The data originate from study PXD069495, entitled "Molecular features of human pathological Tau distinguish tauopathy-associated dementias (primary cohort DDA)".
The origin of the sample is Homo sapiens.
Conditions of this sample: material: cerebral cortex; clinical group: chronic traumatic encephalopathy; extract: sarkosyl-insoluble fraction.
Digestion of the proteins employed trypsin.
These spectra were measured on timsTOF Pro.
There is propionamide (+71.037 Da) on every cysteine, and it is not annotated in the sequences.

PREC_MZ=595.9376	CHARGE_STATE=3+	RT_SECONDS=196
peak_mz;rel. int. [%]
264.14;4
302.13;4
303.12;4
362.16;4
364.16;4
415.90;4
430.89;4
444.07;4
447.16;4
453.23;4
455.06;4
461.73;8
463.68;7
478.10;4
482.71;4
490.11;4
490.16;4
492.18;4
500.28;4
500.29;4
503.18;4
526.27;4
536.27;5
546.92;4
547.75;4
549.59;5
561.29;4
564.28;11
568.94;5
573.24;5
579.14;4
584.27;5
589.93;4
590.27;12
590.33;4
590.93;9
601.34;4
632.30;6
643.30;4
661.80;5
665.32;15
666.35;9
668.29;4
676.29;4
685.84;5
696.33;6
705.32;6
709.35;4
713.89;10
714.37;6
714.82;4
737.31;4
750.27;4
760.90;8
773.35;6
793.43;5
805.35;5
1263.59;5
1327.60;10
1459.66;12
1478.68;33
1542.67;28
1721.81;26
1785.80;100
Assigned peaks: 564.28 y4; 665.32 y5 +T; 793.43 y6 +K; 461.73 y7^2 +E; 526.27 y8^2 +E; 1327.60 y10 +M(+15.99)E; 1542.67 y12 +SQ; 676.29 b11^2; 500.28 y4-CH4SO; 453.23 y7-NH3^2; 1478.68 y12-CH4SO; 589.93 parent-H2O^3; 590.27 parent-NH3^3; 1785.80 parent; 492.18 internal SQM(+15.99)E
Potential peptides:
1. DKSQM(+15.99)EEEKTEM(+15.99)IR (confidence 0.99)
Modifications: oxidation on M5 and oxidation on M12; Monoisotopic mass: 1784.7921 Da; Mass error: -0.6 ppm; Backbone bonds with an ion: 8 of 13; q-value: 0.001; Species: Homo sapiens; Order not fixed by the main ion series: D1-K2, S3-Q4, M5-E6, M12-R14